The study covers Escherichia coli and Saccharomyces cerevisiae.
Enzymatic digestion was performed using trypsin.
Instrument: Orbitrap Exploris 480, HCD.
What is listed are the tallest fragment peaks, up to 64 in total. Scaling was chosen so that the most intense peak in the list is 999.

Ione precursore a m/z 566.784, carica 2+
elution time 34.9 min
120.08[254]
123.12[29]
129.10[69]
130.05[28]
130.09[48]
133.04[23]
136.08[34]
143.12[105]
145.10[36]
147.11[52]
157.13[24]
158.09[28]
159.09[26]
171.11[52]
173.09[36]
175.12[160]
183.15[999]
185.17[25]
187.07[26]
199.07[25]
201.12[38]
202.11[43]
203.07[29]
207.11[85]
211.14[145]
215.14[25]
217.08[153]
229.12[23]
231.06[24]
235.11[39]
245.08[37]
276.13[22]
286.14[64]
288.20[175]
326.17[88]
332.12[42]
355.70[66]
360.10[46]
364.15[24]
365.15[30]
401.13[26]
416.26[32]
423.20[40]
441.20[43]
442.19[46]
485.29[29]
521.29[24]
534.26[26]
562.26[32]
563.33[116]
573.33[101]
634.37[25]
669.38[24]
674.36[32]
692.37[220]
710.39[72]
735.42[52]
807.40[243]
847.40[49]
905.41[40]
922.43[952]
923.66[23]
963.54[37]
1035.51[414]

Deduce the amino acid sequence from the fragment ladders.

The precursor ion at m/z 566.784 carries charge 2+, so its neutral mass is 1131.553 Da.

Here is the y series, read from the C-terminus and starting from water plus a proton (19.018):
y1 175.12: +156.10 = R
y2 288.20: +113.08 = L/I
y3 416.26: +128.06 = Q
y4 563.33: +147.07 = F
y5 692.37: +129.04 = E
y6 807.40: +115.03 = D
y7 922.43: +115.03 = D
y8 1035.51: +113.08 = L/I
Difference between MH+ and the last y ion: 97.05 = P

Take a proton (1.007) as the start and read the b series from the N-terminus:
b2 211.14: +210.13 = a gap that may be L/I + P (this step gives no order)
b3 326.17: +115.03 = D
b4 441.20: +115.03 = D

The match is PIDDEFQLR (calculated mass 1131.556 Da). Note that the steps do not separate L from I.

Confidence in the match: firm, 99%
Fragment matches: F immonium at 120.08, y1-NH3 at 158.09, y1 at 175.12, a2 at 183.15, int. ID-CO at 201.12, int. DD-CO at 203.07, b2 at 211.14, int. DE-CO at 217.08, int. ID at 229.12, int. DD at 231.06, int. DE at 245.08, int. FQ at 276.13, y2 at 288.20, b3 at 326.17, int. DDE at 360.10, y3 at 416.26, b4 at 441.20, y4 at 563.33, y5-H2O at 674.36, y5 at 692.37, y6 at 807.40, y7-NH3 at 905.41, y7 at 922.43, y8 at 1035.51